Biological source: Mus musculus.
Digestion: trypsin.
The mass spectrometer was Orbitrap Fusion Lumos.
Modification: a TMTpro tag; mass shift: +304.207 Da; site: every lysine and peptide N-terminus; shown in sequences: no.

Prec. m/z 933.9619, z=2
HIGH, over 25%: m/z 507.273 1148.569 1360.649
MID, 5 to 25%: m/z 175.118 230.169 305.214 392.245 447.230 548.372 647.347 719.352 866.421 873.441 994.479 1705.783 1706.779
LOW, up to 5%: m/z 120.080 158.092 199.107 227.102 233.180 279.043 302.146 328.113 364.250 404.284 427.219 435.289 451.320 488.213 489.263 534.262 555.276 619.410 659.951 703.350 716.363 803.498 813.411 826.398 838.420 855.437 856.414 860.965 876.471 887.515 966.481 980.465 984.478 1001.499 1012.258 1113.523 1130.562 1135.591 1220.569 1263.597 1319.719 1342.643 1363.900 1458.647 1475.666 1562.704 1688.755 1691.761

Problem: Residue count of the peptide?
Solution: Residue count: 15.

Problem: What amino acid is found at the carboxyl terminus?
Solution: Arginine, i.e. R.

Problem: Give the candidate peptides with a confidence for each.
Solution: SDPDFQPELSGAGSR (secure, 99%)

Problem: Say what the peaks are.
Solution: y_13 (1360.649), b_2 (507.273), y_11 (1148.569), y_9 (873.441), b_4 (719.352), y_7 (647.347), b_6 (994.479), b_1 (392.245), y_1 (175.118), whole tag (305.214), b_5 (866.421), y_5 (447.230), y_9-NH3 (856.414), y_10 (1001.499), y_13-H2O (1342.643), internal PE (227.102), internal PDFQ (488.213), y_6 (534.262), a_5 (838.420), y_12 (1263.597), y_10-NH3 (984.478), b_2-H2O (489.263), a_6 (966.481), b_8 (1220.569), y_11-H2O (1130.562), internal PELSGA (555.276), y_3-NH3 (302.146), y_14-NH3 (1458.647), y_14 (1475.666), imm. F (120.080), y_1-NH3 (158.092), internal PELS (427.219), a_1 (364.250), y_9-H2O (855.437), internal DPD (328.113), internal PE-CO (199.107)